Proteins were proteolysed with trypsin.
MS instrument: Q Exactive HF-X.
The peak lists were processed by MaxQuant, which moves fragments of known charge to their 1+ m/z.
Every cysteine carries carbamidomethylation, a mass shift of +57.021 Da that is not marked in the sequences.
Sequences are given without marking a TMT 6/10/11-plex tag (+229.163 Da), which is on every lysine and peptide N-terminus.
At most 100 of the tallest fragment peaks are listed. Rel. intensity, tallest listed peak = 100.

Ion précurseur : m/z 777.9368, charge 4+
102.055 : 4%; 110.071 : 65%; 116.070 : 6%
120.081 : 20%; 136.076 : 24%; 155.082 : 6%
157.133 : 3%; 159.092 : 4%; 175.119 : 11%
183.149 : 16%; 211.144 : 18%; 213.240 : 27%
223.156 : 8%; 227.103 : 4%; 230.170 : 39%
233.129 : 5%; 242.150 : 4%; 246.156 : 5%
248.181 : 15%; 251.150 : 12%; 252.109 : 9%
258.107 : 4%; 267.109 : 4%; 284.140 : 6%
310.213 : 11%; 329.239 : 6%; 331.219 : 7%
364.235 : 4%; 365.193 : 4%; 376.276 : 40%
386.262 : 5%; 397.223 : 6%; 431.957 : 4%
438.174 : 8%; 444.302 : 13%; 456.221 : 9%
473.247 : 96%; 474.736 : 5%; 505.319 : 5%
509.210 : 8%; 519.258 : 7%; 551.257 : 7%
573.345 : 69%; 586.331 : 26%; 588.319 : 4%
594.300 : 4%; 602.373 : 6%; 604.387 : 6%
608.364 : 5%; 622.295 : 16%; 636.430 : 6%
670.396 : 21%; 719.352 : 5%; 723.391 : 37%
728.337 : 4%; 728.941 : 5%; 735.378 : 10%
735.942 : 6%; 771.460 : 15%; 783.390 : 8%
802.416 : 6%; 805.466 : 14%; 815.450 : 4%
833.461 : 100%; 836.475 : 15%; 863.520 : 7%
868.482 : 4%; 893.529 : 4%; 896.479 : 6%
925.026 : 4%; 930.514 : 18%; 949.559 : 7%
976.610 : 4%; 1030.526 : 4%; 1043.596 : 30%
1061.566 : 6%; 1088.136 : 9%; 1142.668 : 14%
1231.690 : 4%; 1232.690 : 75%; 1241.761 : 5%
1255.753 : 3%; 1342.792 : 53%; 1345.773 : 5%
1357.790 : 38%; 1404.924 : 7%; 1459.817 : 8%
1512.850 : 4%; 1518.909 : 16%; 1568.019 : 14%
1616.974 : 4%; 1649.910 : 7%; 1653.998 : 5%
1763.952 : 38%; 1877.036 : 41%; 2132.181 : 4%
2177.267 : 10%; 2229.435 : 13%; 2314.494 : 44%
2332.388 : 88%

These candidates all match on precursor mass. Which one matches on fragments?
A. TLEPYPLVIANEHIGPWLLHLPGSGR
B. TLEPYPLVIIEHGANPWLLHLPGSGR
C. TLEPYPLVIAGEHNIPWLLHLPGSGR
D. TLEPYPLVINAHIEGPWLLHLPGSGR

Option: C; peptide: TLEPYPLVIAGEHNIPWLLHLPGSGR.

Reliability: very high, 99%
Annotated peaks:
E immonium: 102.055
H immonium: 110.071
Y immonium: 136.076
PG internal: 155.082
W immonium: 159.092
y1: 175.119
PL-CO internal: 183.149
PL internal: 211.144
LH-CO internal: 223.156
EP internal: 227.103
cleaved tag: 230.170
IAG internal: 242.150
LH internal: 251.150
HN internal: 252.109
AGE internal: 258.107
EH internal: 267.109
PW internal: 284.140
PLV internal: 310.213
b1: 331.219
LLH internal: 364.235
HNI internal: 365.193
IPW internal: 397.223
GEHN internal: 438.174
b2: 444.302
y5-NH3: 456.221
y5: 473.247
b3: 573.345
y6: 586.331
b4: 670.396
y7: 723.391
a5: 805.466
b5-H2O: 815.450
b5: 833.461
y8: 836.475
b6: 930.514
y9: 949.559
b7: 1043.596
b8: 1142.668
y11: 1232.690
b9: 1255.753
y12: 1345.773
y13: 1459.817
b12: 1512.850
b13: 1649.910
b14: 1763.952
b15: 1877.036